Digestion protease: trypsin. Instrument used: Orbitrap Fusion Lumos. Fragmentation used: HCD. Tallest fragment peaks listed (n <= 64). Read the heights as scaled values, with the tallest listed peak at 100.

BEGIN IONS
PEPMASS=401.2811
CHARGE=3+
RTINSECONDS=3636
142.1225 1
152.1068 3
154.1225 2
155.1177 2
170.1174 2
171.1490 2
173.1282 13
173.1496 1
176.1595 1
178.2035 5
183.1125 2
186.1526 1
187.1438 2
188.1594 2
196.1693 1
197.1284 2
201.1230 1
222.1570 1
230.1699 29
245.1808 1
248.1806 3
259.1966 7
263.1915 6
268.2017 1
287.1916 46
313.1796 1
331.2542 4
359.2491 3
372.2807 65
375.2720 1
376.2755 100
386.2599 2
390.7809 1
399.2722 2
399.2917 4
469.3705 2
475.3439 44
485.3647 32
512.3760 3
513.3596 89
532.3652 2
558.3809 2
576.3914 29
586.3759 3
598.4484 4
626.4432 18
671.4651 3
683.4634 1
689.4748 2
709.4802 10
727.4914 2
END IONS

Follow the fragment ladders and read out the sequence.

With a charge of 3+, the precursor at m/z 401.2811 amounts to 1200.821 Da as a neutral molecule.

We read the y series from the C-terminus, starting from water plus a proton (19.018):
y1 376.2755: +357.2577 = K(+229.16)
y2 475.3439: +99.0684 = V
y3 576.3914: +101.0475 = T
y4 689.4748: +113.0834 = L/I
Intact peptide (MH+) less the final y ion: 512.35 = a gap (residues unknown)

Beginning at a proton (1.007), read the b ions from the N-terminus:
b1 287.1916: +286.1843 = G with the terminal +229.16
b3 513.3596: +226.1680 = tentatively L/I + L/I
b4 626.4432: +113.0836 = L/I
b5 727.4914: +101.0482 = T
Step from the last b ion to MH+ less water: 456.33 = perhaps K(+229.16) + V (order unknown)

Reading, N- to C-terminus: [+229.1629]-G[226.1680 Da]LTVK[+229.1629] (unresolved stretches are given as masses). Leu and Ile weigh the same, so both are written L.

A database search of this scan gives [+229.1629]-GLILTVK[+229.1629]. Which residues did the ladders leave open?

226.1680 Da is LI, whose residues add up to 226.168.
The whole peptide comes to 1200.821 Da, against 1200.821 measured.

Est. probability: 0.95
Peak assignments: 376.2755: y1 | 475.3439: y2 | 576.3914: y3 | 689.4748: y4 | 287.1916: b1 | 513.3596: b3 | 626.4432: b4 | 727.4914: b5 | 359.2491: y1-NH3 | 558.3809: y3-H2O | 671.4651: y4-H2O | 709.4802: b5-H2O | 259.1966: a1 | 372.2807: a2 | 485.3647: a3 | 598.4484: a4 | 173.1282: internal TV-CO | 183.1125: internal TV-H2O | 201.1230: internal TV | 230.1699: tag ion